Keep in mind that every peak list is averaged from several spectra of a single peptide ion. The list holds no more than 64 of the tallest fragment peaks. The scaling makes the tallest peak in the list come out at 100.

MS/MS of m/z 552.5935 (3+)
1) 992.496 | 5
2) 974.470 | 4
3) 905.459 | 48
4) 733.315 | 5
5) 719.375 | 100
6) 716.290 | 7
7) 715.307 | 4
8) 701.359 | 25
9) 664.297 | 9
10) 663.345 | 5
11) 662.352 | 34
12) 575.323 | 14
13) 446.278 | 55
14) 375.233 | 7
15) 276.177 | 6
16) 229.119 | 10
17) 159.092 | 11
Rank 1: LDTGNYSWGSEAVTR (0.99)
Molecular formula: C71H106N20O26
Theoretical neutral mass: 1654.7587 Da
Explained intensity: 97%
Backbone bonds with an ion: 9 of 14
Protein: Small ribosomal subunit protein eS8 (RPS8, Q08069)
Species: Zea mays
Identified fragments:
ion	m/z
y2	276.177
y3	375.233
y4	446.278
y5	575.323
y6	662.352
y7	719.375
y8	905.459
y9	992.496
b2	229.119
b6	664.297
y7-18	701.359
y9-18	974.470
b7-18	733.315
imm. W	159.092
y6 M+1	663.345

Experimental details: The biological material was derived from Zea mays. Fragmentation was carried out by CID.